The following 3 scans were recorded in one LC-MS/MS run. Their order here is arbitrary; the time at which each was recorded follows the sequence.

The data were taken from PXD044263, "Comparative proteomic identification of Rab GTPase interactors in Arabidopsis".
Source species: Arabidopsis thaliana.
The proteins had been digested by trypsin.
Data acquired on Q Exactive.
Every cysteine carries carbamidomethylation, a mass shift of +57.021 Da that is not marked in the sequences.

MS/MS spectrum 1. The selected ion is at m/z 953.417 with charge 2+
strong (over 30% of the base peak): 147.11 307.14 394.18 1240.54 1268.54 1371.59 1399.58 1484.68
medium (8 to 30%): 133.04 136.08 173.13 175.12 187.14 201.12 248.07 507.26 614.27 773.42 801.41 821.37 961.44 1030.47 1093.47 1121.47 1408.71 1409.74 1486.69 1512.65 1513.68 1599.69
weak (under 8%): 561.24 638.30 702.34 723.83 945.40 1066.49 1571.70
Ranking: {"SLTDREVCCFMISCK": "99%"}
Fragment annotation:
C(cam) immonium 133.04
y1 147.11
a2 173.13
b2 201.12
internal SC 248.07
y2 307.14
y3 394.18
y4 507.26
b9++ 561.24
y5 638.30
b6 702.34
a7 773.42
b7 801.41
y7 945.40
b8 961.44
a9 1093.47
b9 1121.47
a10 1240.54
b10 1268.54
a11 1371.59
b11 1399.58
a12 1484.68
b12 1512.65
a13 1571.70
b13 1599.69
Eluted at 62.1 min

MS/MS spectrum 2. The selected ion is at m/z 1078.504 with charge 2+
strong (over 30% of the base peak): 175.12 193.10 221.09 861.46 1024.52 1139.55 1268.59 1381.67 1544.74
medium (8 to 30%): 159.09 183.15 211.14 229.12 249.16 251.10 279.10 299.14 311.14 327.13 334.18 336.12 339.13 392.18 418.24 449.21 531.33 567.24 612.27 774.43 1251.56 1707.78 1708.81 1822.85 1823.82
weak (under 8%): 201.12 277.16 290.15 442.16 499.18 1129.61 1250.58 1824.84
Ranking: {"GYLDYYLEDYSGWLKDR": "99%"}
Fragment annotation:
W immonium 159.09
y1 175.12
a2 193.10
internal LD-CO 201.12
b2 221.09
internal LD 229.12
internal YL-CO 249.16
internal YS 251.10
internal YL 277.16
internal DY 279.10
y2 290.15
internal YY-CO 299.14
internal YY 327.13
b3 334.18
internal YLD 392.18
y3 418.24
internal DYY 442.16
b4 449.21
y4 531.33
b5 612.27
y6 774.43
y7 861.46
y8 1024.52
y9 1139.55
y10-H2O 1250.58
y10-NH3 1251.56
y10 1268.59
y11 1381.67
y12 1544.74
y13 1707.78
y14 1822.85
Eluted at 97.3 min

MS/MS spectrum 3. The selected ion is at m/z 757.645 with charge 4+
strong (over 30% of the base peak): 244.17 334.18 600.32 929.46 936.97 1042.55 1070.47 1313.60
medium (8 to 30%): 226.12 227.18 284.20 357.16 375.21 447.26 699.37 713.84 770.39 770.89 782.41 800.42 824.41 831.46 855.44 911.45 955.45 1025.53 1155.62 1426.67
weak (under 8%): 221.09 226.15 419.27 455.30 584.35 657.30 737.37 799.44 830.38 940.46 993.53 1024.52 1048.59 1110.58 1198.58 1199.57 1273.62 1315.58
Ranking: {"VGGKLEDTELIYGILIDKDMSHPQMPK": "99%"}
Fragment annotation:
internal YG 221.09
internal PQ 226.12
y2-H2O 226.15
internal LI 227.18
y2 244.17
internal GIL 284.20
internal IYG 334.18
internal PQM 357.16
y3 375.21
internal LIYG 447.26
b5 455.30
b6 584.35
y5 600.32
y11++ 657.30
b7 699.37
y12++ 713.84
y6 737.37
y13++ 770.39
y13++ isotope 770.89
b8-H2O 782.41
b8 800.42
y7 824.41
y15++ 855.44
b9-H2O 911.45
b9 929.46
y16++ 936.97
y8 955.45
y17++ 993.53
b10-H2O 1024.52
b10-NH3 1025.53
b10 1042.55
y9 1070.47
b11 1155.62
y10 1198.58
y11 1313.60
y12 1426.67
Eluted at 83.2 min